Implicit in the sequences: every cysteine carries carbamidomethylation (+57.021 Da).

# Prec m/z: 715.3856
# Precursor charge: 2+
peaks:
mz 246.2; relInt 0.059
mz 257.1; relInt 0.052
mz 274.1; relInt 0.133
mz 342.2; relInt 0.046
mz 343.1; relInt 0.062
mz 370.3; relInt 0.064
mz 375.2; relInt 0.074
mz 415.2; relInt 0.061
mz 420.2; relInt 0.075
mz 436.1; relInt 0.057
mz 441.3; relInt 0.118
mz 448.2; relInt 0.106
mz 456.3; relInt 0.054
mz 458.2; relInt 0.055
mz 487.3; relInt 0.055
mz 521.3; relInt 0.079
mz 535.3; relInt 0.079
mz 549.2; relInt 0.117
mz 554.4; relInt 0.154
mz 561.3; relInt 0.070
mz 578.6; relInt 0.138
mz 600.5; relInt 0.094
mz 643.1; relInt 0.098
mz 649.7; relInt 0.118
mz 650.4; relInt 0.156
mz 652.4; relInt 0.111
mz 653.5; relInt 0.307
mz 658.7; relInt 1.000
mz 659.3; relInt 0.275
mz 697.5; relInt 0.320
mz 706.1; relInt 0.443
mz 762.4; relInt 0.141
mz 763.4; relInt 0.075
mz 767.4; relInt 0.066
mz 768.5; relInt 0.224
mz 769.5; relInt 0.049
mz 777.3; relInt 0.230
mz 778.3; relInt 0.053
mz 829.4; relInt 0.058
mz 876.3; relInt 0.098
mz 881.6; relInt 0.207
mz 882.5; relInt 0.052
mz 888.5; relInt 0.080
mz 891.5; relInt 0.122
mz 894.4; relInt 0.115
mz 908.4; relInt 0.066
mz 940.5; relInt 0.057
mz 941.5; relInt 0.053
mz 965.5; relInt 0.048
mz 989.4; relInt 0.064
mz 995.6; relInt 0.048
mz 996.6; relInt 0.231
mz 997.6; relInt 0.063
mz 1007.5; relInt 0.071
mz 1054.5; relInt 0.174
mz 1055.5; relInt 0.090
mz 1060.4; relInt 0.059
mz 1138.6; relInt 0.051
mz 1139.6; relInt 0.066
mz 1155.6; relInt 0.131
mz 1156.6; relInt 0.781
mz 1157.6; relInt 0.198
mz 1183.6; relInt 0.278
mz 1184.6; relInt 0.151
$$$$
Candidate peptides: {"ICCDLDVLASK[+4.0251]K[+4.0251]": "99%"}
Modified residues: a SILAC label on K11 and a SILAC label on K12; Formula: C59H96[2H]8N16O20S2; Monoisotopic mass: 1428.7556 Da; Precursor mass error: +0.7 ppm; Explained intensity: 55%; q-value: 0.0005; Precursor neutral mass: 1428.757 Da; Order not shown by the fragments: S10-K12
Interpreted peaks:
658.7: y11 2+
1156.6: y10
706.1: prec-H2O 2+
653.5: y6
996.6: y9
777.3: b6
768.5: y7
881.6: y8
1157.6: y10 13C
554.4: y5
274.1: b2
441.3: y4
549.2: b4
876.3: b7
1139.6: y10-NH3
370.3: y3
989.4: b8
997.6: y9 13C
246.2: a2
1060.4: b9
778.3: b6 13C
882.5: y8 13C
257.1: b2-NH3
1138.6: y10-H2O
769.5: y7 13C

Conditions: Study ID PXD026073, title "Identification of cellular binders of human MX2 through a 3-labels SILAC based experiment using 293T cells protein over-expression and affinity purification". The sample was prepared from Homo sapiens. Sample conditions: strain: 293T; material: cell lysate; extract: streptavidin affinity purification. Digestion protease: trypsin. Spectra from LTQ Orbitrap Velos. The fragment scans are low resolution (about ±0.5 m/z).